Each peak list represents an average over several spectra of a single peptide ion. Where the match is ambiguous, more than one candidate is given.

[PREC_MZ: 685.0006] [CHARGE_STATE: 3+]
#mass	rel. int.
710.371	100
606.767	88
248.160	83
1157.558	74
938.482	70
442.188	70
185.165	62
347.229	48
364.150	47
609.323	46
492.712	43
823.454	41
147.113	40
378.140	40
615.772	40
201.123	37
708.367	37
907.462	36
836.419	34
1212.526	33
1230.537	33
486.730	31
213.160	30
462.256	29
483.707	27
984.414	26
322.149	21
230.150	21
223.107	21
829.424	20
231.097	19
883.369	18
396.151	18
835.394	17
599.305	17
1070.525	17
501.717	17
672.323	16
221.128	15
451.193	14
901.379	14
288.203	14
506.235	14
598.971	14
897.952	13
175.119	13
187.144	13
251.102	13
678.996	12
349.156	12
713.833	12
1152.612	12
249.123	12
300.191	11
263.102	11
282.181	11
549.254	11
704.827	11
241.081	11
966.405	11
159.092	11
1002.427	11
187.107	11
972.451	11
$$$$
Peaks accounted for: y1 = 147.11, int VT = 201.12, int TF-CO = 221.13, y2-H2O = 230.15, a2 = 231.10, b2-H2O = 241.08, y2 = 248.16, int TF = 249.12, int FD = 263.10, y3 = 347.23, b5-H2O²⁺ = 349.16, int TFD = 364.15, b3-H2O = 378.14, b3 = 396.15, b7-H2O²⁺ = 442.19, b7²⁺ = 451.19, y4 = 462.26, b8-H2O²⁺ = 492.71, b8²⁺ = 501.72, int YRAD = 506.24, b9-H2O²⁺ = 549.25, y15³⁺ = 598.97, y15³⁺ isotope = 599.31, b10-H2O²⁺ = 606.77, y5 = 609.32, b10²⁺ = 615.77, precursor-H2O³⁺ = 679.00, y6 = 710.37, b12-H2O²⁺ = 713.83, y7 = 823.45, y14²⁺ = 829.42, b7-H2O = 883.37, y15²⁺ = 897.95, b7 = 901.38, y8 = 938.48, b8-H2O = 984.41, b8 = 1002.43, y10 = 1152.61, b10-H2O = 1212.53, b10 = 1230.54
Rank 1: EEHYRADTLDITFDVTK (99%)
Modified residues: none | Chemical formula: C90H137N23O32 | Calculated monoisotopic mass: 2051.9800 Da | Matched intensity: 69% | Protein's organism: Escherichia coli | Order not fixed by the main ion series: Y4-D7

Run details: Derived from Escherichia coli. Which fragmentation method? HCD.